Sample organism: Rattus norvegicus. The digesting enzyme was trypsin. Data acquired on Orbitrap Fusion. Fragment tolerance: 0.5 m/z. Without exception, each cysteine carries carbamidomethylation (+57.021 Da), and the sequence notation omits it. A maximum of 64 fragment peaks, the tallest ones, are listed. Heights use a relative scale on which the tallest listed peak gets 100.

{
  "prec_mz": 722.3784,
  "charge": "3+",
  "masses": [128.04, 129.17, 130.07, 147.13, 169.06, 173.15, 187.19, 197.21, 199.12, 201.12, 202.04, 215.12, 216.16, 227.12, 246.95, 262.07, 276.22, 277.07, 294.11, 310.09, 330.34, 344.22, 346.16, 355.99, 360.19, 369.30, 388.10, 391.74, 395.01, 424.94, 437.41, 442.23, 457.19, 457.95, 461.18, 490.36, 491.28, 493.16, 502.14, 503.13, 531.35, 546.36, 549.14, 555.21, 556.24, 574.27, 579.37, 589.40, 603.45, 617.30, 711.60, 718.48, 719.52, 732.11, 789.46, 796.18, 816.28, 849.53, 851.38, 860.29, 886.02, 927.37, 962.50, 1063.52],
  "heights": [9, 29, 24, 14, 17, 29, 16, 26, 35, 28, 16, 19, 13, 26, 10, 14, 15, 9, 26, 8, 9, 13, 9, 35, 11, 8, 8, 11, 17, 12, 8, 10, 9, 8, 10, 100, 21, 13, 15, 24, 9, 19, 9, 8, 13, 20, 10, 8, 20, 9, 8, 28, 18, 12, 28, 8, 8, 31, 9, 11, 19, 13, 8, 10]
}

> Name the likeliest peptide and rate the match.
* VTPEEFASQITLMDIPVFK - 99%

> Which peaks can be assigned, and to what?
{"y1": 147.13, "y2": 294.11, "y3^2": 197.21, "y4": 490.36, "y5": 603.45, "y6": 718.48, "y7": 849.53, "y8": 962.50, "y13^2": 732.11, "b2": 201.12, "b5": 556.24, "y1-H2O": 129.17, "y2-H2O": 276.22, "a2": 173.15, "y4 iso1": 491.28}

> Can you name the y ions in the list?
y1, y2, y3, y4, y5, y6, y7, y8 and y13.

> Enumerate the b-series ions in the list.
b2 and b5.

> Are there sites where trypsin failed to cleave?
Missed cleavages: none.